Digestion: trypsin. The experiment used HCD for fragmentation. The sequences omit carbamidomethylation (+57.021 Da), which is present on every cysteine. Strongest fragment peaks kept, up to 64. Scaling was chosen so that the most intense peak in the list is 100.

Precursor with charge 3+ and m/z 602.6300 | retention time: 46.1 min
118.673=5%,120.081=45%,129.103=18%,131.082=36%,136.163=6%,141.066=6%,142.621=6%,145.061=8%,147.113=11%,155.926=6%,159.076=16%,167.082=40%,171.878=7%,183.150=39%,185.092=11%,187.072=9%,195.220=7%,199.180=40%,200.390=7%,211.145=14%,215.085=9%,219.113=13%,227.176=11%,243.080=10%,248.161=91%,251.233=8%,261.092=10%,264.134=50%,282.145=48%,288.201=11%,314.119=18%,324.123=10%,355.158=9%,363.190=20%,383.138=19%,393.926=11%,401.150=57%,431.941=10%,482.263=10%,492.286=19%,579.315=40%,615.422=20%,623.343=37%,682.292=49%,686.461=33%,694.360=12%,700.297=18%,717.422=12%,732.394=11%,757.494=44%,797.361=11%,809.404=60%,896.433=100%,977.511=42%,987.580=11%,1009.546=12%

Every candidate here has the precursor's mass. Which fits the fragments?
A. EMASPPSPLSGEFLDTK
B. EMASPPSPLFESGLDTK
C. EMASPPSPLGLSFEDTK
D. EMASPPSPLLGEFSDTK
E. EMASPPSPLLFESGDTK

Result: A, EMASPPSPLSGEFLDTK. b and y ions matched to peaks: 10 for A, 8 for B, 8 for C, 8 for D and 8 for E.

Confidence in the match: 0.90
Ions assigned: y1 147.113, y2 248.161, y3 363.190, y5 623.343, y7 809.404, y8 896.433, y13++ 694.360, b2 261.092, b7 700.297, b8 797.361, y1-H2O 129.103, b2-H2O 243.080, b3-H2O 314.119, b4-H2O 401.150, b7-H2O 682.292, AS-CO internal 131.082, AS-H2O internal 141.066, SG internal 145.061, AS internal 159.076, SP-H2O internal 167.082, PL-CO internal 183.150, SP internal 185.092, GE internal 187.072, PL internal 211.145, SPP-H2O internal 264.134, SPP internal 282.145, PSPLS internal 482.263, PPSPL internal 492.286, PPSPLS internal 579.315, immonium F 120.081